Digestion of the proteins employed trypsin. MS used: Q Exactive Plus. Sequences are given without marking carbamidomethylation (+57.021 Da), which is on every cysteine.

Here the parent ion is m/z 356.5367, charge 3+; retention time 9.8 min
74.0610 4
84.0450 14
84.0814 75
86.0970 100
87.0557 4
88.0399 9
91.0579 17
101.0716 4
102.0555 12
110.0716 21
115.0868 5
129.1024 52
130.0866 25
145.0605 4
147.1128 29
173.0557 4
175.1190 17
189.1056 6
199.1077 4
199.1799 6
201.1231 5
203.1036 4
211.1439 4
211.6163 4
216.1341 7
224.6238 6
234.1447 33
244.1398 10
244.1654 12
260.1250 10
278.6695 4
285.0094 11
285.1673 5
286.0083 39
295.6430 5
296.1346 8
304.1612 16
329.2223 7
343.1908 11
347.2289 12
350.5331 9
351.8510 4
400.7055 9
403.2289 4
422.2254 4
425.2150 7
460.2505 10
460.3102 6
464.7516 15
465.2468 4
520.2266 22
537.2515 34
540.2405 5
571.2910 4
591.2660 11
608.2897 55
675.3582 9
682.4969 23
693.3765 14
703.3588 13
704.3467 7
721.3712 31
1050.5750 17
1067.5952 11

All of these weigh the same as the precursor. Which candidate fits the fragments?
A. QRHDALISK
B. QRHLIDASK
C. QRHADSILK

A, that is, QRHDALISK. Counting the matched b and y ions gives 11 for A, 6 for B and 7 for C.

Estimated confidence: 0.99
Interpreted peaks:
86.0970,L/I immonium
84.0814,K-NH3 immonium
608.2897,b5
129.1024,y1-H2O
537.2515,b4
234.1447,y2
721.3712,b6
147.1128,y1
130.0866,y1-NH3
520.2266,b4-NH3
110.0716,H immonium
84.0450,Q-NH3 immonium
693.3765,a6
703.3588,b6-H2O
347.2289,y3
1067.5952,p
591.2660,b5-NH3
260.1250,b4-H2O^2+
350.5331,p-H2O^3+
88.0399,D immonium
296.1346,b5-NH3^2+
216.1341,y2-H2O
329.2223,y3-H2O
704.3467,b6-NH3
460.3102,y4
295.6430,b5-H2O^2+
201.1231,int(IS)
285.1673,b2
422.2254,b3
74.0610,y1^2+
101.0716,a1
203.1036,b3-NH3^2+
211.6163,b3^2+